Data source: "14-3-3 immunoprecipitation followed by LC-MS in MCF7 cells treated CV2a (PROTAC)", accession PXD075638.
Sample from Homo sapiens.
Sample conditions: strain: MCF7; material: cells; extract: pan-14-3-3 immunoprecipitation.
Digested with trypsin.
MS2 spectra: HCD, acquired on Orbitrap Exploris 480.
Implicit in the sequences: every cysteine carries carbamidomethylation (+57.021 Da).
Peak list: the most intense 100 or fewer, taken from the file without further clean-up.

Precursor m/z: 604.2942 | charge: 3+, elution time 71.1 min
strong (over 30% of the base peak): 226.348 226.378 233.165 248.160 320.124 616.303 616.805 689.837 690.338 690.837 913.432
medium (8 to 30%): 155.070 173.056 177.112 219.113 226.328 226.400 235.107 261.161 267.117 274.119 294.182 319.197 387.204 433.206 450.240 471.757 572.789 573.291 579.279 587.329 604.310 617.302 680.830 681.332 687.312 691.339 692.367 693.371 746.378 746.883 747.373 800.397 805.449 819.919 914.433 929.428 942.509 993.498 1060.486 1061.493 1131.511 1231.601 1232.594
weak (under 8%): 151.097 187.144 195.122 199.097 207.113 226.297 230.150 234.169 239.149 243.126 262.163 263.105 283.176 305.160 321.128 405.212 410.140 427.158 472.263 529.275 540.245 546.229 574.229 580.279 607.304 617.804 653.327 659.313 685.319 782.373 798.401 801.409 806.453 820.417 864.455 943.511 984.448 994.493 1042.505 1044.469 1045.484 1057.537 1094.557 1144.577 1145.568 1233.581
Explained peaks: 248.160 = y2, 319.197 = y3, 450.240 = y4, 579.279 = y5, 692.367 = y6, 805.449 = y7, 942.509 = y8, 471.757 = y8++, 1057.537 = y9, 529.275 = y9++, 1144.577 = y10, 572.789 = y10++, 1231.601 = y11, 616.303 = y11++, 689.837 = y12++, 746.378 = y13++, 819.919 = y14++, 173.056 = b2, 320.124 = b3, 433.206 = b4, 230.150 = y2-H2O, 151.097 = y3-H2O++, 607.304 = y11-H2O++, 680.830 = y12-H2O++, 405.212 = a4, 207.113 = internal FS-CO, 233.165 = internal FL-CO, 235.107 = internal FS, 261.161 = internal FL, 263.105 = internal DF, 427.158 = internal SSDH, 234.169 = internal FL-CO isotope, 262.163 = internal FL isotope, 321.128 = b3 isotope, 472.263 = y8++ isotope, 573.291 = y10++ isotope, 580.279 = y5 isotope, 616.805 = y11++ isotope, 617.302 = y11++ 2nd isotope, 617.804 = y11++ 3rd isotope, 681.332 = y12-H2O++ isotope, 690.338 = y12++ isotope, 690.837 = y12++ 2nd isotope, 691.339 = y12++ 3rd isotope, 693.371 = y6 isotope, 746.883 = y13++ isotope, 806.453 = y7 isotope, 820.417 = y14++ isotope, 943.511 = y8 isotope, 1232.594 = y11 isotope
Putative peptide: GDFLFSSDHLIEMATK - confident
Modifications: none | Chemical formula: C81H123N19O26S | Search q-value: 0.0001 | Protein's organism: Homo sapiens | Measured neutral mass: 1809.861 Da | Residues the ladder does not order: G1-D2, T15-K16
Likely co-fragmented peptide: YMDIEFDFK/2 at m/z 604.27, with 294.182 = y2, 410.140 = b3, 685.319 = y5, 798.401 = y6, 913.432 = y7, 1044.469 = y8